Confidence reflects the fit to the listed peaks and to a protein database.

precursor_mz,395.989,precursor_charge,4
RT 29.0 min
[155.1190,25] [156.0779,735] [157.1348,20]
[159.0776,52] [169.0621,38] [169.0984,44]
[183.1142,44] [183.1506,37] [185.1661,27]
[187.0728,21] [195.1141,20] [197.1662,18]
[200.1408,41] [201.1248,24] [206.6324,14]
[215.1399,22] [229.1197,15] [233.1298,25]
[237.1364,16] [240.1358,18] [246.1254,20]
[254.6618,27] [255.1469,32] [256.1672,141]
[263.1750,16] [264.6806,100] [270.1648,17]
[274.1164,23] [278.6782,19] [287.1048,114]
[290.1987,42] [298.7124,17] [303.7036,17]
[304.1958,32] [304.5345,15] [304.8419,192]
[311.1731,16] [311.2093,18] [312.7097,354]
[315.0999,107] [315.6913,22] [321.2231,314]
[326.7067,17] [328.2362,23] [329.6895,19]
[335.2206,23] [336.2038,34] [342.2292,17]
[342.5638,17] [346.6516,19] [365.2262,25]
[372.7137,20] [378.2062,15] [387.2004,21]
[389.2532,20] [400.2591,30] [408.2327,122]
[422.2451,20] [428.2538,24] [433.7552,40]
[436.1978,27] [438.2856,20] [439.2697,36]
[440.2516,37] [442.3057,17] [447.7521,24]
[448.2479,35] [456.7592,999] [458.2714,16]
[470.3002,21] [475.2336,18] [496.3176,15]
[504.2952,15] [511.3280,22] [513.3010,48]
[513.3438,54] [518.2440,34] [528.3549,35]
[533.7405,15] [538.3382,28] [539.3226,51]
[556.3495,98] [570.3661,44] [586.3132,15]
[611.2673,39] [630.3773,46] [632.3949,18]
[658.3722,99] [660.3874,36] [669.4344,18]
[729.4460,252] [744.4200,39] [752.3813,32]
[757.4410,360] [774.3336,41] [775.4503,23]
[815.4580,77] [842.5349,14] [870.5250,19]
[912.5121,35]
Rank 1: KAKEVLPAIRGYVH
Probability: 0.99
Could also be: none
Mods: none
Calculated mass: 1579.9198 Da
Bond coverage: 9 of 13
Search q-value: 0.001
Taxon: Homo sapiens
Residues the ladder does not order: K1-A2, E4-V5, I9-R10, G11-Y12
Assignments:
156.08  y(1)
255.15  y(2)
475.23  y(4)
744.42  y(6)
372.71  y(6)^2
815.46  y(7)
408.23  y(7)^2
912.51  y(8)
456.76  y(8)^2
304.84  y(8)^3
513.30  y(9)^2
200.14  b(2)
328.24  b(3)
556.35  b(5)
278.68  b(5)^2
669.43  b(6)
335.22  b(6)^2
256.17  b(7)^3
237.14  y(2)-18
448.25  y(8)-17^2
183.11  b(2)-17
311.21  b(3)-17
439.27  b(4)-18
440.25  b(4)-17
538.34  b(5)-18
539.32  b(5)-17
270.16  b(5)-17^2
326.71  b(6)-17^2
528.35  a(5)
169.10  int. PA
201.12  int. EV-28
229.12  int. EV
428.25  int. AKEV
438.29  int. PAIR
470.30  int. KEVL
658.37  int. PAIRGY

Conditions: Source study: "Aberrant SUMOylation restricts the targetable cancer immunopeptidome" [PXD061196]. Derived from Homo sapiens. No protease step here; the peptides were measured undigested. Run on Q Exactive, fragmented with HCD.